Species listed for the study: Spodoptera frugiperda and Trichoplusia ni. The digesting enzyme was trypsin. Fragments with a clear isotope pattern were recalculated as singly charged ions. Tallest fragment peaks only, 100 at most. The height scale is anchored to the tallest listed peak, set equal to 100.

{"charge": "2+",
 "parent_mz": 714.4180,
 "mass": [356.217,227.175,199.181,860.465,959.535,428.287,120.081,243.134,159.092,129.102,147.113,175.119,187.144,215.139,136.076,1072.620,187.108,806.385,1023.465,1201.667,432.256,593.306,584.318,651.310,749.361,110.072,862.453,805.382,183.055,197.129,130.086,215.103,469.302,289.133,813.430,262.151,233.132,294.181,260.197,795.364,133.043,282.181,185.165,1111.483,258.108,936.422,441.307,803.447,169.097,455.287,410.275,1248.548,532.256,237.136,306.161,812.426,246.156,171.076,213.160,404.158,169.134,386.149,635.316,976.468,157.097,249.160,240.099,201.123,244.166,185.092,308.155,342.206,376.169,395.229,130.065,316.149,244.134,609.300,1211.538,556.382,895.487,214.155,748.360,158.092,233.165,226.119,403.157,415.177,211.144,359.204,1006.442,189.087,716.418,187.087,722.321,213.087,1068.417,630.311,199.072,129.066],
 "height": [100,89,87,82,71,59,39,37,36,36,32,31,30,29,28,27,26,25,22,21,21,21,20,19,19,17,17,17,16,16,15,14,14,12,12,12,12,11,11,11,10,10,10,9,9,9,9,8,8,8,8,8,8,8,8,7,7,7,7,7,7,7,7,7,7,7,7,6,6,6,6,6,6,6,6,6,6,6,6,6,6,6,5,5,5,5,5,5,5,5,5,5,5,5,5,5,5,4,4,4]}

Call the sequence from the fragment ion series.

The precursor sits at m/z 714.4180 with charge 2+, so the neutral mass is 1426.821 Da.

y series read C-terminus first; origin at water plus a proton (19.018):
y1 147.113: +128.095 = K
y2 260.197: +113.084 = L/I
y4 428.287: +168.090 = tentatively A + P, order unknown
y5 556.382: +128.095 = K
y6 716.418: +160.036 = C(+57.02)
y7 803.447: +87.029 = S
y8 860.465: +57.018 = G
y9 959.535: +99.070 = V
y10 1072.620: +113.085 = L/I
y11 1201.667: +129.047 = E
From the last y ion to the whole peptide (MH+): 226.16 = maybe L/I + L/I

The b ions, taken from the N-terminus, build up from a proton (1.007):
b2 227.175: +226.168 = maybe L/I + L/I
b3 356.217: +129.042 = E
b4 469.302: +113.085 = L/I

Sequence with mass gaps: [226.168]ELVGSC(cam)K[168.090]LK. Leu and Ile weigh the same, so both are written L.

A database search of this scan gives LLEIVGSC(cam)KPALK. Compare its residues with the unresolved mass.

226.168 = LL (calculated 226.168)
168.090 = PA (calculated 168.090)
Its calculated mass is 1426.822 Da, and the precursor gives 1426.821.

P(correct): 0.99
Labelled peaks:
mz,ion
147.113,y1 +K
260.197,y2 +L
428.287,y4 +PA
556.382,y5 +K
716.418,y6 +C(cam)
803.447,y7 +S
860.465,y8 +G
959.535,y9 +V
1072.620,y10 +I
1201.667,y11 +E
227.175,b2 +LL
356.217,b3 +E
469.302,b4 +I
129.102,y1-H2O
130.086,y1-NH3
410.275,y4-H2O
199.181,a2
441.307,a4
282.181,int. PAL
404.158,int. VGSC(cam)
455.287,int. LEIV
133.043,imm(C(cam))